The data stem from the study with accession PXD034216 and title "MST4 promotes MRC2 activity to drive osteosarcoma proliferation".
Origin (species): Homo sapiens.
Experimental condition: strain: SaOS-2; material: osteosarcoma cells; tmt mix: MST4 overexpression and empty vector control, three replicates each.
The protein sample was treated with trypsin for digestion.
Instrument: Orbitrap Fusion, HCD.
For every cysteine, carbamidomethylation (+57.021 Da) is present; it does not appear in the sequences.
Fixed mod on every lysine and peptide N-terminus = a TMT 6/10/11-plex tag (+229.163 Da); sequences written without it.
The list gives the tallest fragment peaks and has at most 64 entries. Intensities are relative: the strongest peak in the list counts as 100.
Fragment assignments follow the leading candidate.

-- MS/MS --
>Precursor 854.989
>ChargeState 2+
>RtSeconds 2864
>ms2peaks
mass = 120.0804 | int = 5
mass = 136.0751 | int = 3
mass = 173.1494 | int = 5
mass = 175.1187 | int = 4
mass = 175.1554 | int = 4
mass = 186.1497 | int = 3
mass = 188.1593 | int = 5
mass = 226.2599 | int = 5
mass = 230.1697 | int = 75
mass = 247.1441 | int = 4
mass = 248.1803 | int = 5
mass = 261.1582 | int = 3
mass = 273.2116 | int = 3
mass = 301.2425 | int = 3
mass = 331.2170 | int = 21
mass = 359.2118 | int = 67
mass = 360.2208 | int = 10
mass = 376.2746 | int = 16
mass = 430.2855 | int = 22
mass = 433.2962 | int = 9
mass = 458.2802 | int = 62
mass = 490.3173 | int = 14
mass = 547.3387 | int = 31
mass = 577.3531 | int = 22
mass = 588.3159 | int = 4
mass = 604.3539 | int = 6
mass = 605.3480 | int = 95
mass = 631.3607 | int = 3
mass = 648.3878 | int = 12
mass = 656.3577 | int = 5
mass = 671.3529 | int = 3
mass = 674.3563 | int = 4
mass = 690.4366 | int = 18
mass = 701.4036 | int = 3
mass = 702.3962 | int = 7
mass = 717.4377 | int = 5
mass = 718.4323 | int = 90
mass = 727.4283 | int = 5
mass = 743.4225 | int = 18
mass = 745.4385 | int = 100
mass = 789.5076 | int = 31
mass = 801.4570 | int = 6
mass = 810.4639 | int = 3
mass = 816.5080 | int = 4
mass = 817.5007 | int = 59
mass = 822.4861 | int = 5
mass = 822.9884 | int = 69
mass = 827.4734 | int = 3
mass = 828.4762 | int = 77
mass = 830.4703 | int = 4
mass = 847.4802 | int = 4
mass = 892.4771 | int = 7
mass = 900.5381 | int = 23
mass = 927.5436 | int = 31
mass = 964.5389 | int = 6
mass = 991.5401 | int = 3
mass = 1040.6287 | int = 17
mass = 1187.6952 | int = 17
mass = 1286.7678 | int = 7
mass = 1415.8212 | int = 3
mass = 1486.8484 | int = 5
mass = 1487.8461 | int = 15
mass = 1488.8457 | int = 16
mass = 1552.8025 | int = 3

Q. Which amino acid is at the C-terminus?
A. Lysine (K)

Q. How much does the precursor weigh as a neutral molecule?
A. 1707.963 Da; that is (m/z − 1.00728) times 2.

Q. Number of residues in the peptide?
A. 12 residues.

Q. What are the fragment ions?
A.
- 745.4385: y6+
- 605.3480: b3+
- 718.4323: b4+
- 828.4762: y7-CH4SO+
- 230.1697: tag ion
- 822.9884: prec-CH4SO++
- 359.2118: b1+
- 458.2802: b2+
- 817.5007: b5+
- 789.5076: a5+
- 547.3387: y4+
- 927.5436: y8-CH4SO+
- 900.5381: b6-CH4SO+
- 430.2855: a2+
- 577.3531: a3+
- 331.2170: a1+
- 690.4366: a4+
- 1187.6952: y10-CH4SO+
- 1040.6287: y9-CH4SO+
- 376.2746: y1+
- 490.3173: y3+
- 648.3878: y5+
- 433.2962: y2+
- 1286.7678: y11-CH4SO+
- 892.4771: y7+
- 964.5389: b6+
- 727.4283: y6-H2O+
- 120.0804: imm F
- 247.1441: int VF
- 261.1582: int FL
- 991.5401: y8+
- 631.3607: y5-NH3+

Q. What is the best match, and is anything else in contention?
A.
#1 EVFLVM(ox)PTGGGK - 0.99

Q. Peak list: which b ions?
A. b1, b2, b3, b4, b5 and b6.

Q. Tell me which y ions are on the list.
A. y1, y2, y3, y4, y5, y6, y7 and y8.

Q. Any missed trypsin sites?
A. Count: 0.

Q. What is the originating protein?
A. ATP-dependent DNA helicase Q1 (RECQL, P46063), residues 108 to 119.